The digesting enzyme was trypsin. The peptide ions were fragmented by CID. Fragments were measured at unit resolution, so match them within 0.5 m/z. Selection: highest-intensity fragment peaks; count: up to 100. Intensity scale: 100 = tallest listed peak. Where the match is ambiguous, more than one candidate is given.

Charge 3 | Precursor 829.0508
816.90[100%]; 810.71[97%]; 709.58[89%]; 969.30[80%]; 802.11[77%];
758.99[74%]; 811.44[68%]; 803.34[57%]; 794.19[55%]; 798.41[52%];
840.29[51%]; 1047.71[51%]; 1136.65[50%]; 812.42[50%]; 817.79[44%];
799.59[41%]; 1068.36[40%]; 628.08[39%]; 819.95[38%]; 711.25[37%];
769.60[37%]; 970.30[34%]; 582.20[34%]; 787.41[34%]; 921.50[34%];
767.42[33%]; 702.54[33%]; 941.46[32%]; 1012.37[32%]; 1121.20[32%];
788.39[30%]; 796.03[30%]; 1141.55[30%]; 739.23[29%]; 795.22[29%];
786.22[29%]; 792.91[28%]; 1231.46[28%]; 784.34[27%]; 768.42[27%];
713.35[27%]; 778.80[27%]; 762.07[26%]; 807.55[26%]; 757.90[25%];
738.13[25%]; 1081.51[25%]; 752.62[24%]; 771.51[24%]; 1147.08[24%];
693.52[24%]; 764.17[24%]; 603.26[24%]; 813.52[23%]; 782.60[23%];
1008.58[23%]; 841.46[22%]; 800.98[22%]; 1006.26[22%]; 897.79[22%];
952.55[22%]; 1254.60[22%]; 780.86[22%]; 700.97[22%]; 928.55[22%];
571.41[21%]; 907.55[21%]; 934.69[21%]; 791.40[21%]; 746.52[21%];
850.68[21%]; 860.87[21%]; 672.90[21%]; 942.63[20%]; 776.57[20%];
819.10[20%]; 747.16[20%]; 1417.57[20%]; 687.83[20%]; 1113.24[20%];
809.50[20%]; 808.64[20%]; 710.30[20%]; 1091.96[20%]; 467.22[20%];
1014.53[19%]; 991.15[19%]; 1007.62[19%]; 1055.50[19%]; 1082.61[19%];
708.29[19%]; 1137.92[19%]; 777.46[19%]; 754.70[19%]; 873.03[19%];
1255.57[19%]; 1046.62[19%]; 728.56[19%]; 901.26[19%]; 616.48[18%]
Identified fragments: y3 = 467.22 | y4 = 582.20 | y5 = 711.25 | y6 = 840.29 | y7 = 969.30 | y8 = 1068.36 | y9 = 1231.46 | y10++ = 672.90 | y12++ = 794.19 | y19++ = 1136.65 | b10 = 1012.37 | b11 = 1141.55 | b11++ = 571.41 | b12 = 1254.60 | b12++ = 628.08 | b13 = 1417.57 | b13++ = 709.58 | b14++ = 758.99 | b17++ = 952.55 | y6 isotope = 841.46 | y7 isotope = 970.30 | b12 isotope = 1255.57
Peptide call: NVSAVNEALNELYVEEEDYER
Confidence in the match: near certain, 99%
Modifications: none | Chemical formula: C106H161N27O42 | Calculated mass: 2484.1292 Da | Matched intensity: 27% | Backbone bonds with an ion: 11 of 20 | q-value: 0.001 | Neutral mass: 2484.131 Da | Peptide ends: one end was not made by the enzyme | Residues the ladder does not order: N1-V2, S3-L9, Y19-R21